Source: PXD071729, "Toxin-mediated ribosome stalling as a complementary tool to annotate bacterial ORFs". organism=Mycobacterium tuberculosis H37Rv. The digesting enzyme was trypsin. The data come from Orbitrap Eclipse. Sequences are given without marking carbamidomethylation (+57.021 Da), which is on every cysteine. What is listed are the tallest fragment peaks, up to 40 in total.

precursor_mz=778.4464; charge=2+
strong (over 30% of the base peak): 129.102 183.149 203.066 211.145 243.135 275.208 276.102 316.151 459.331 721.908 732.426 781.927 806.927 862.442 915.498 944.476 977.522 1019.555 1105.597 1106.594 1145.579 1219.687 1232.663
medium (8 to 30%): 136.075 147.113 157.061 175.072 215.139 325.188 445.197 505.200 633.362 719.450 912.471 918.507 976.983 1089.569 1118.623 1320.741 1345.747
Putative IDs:
1. LPLNVTWVNLTTGK (firm)
Modified residues: none
Matched intensity: 35%
Cleavages seen: 9 of 13
Organism: Mycobacterium tuberculosis
Precursor neutral mass: 1554.878 Da
Order not shown by the fragments: N9-G13
Annotated peaks: 129.102 is y1-H2O; 147.113 is y1; 183.149 is a2; 211.145 is b2; 325.188 is internal PLN; 633.362 is y6; 721.908 is y13 2+; 732.426 is y7; 918.507 is y8; 1019.555 is y9; 1118.623 is y10; 1232.663 is y11; 1345.747 is y12
Looks chimeric with: SDLEM[Oxidation]QYETLQEELM[Oxidation]ALKK (3+, m/z 777.71): 203.066 is b2; 275.208 is y2; 316.151 is b3; 445.197 is b4; 459.331 is y4; 719.450 is y6; 1105.597 is y9